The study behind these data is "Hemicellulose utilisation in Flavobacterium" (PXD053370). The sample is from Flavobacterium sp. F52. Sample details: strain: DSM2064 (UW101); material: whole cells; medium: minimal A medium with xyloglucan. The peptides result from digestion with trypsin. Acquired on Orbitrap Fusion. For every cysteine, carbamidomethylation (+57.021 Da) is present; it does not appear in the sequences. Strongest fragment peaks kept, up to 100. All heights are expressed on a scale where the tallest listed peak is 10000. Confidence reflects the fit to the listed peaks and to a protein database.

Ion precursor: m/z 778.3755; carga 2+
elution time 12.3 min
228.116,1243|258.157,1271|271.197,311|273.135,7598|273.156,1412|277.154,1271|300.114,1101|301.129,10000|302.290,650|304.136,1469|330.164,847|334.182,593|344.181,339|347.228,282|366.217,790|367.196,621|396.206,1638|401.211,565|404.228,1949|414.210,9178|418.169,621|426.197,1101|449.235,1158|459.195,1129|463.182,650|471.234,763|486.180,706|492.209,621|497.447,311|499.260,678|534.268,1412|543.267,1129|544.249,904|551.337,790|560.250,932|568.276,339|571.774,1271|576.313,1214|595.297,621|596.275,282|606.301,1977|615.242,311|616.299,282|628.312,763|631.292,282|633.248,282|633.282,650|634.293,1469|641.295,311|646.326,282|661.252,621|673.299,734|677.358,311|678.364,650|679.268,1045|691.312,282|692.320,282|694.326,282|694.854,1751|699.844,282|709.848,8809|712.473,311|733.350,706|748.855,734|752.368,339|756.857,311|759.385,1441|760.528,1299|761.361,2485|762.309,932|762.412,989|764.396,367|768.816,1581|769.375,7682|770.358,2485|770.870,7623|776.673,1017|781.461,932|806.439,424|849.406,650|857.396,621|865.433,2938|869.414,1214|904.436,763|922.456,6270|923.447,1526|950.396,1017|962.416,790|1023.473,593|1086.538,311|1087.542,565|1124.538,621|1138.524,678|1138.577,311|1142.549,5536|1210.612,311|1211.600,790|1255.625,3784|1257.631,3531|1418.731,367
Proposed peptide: HYIGYGSTTTGKDR (0.99)
Mods: none
Theoretical neutral mass: 1554.7427 Da
Error: -4.0 ppm
Backbone bonds with an ion: 9 of 13
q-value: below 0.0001
Observed mass: 1554.736 Da
Order not fixed by the main ion series: S7-T8, T10-G11, K12-R14
Identified fragments: y5 (576.313); y6 (677.358); y8 (865.433); y9 (922.456); y10²⁺ (543.267); y11 (1142.549); y11²⁺ (571.774); y12 (1255.625); y12²⁺ (628.312); y13²⁺ (709.848); b2 (301.129); b3 (414.210); b4 (471.234); b5 (634.293); b6 (691.312); b11 (1138.524); y3-NH3 (401.211); y9-H2O (904.436); y10-H2O²⁺ (534.268); y11-H2O (1124.538); b3-H2O (396.206); b5-H2O (616.299); b6-H2O (673.299); a2 (273.135); a5 (606.301); precursor-H2O²⁺ (769.375); internal YI (277.154)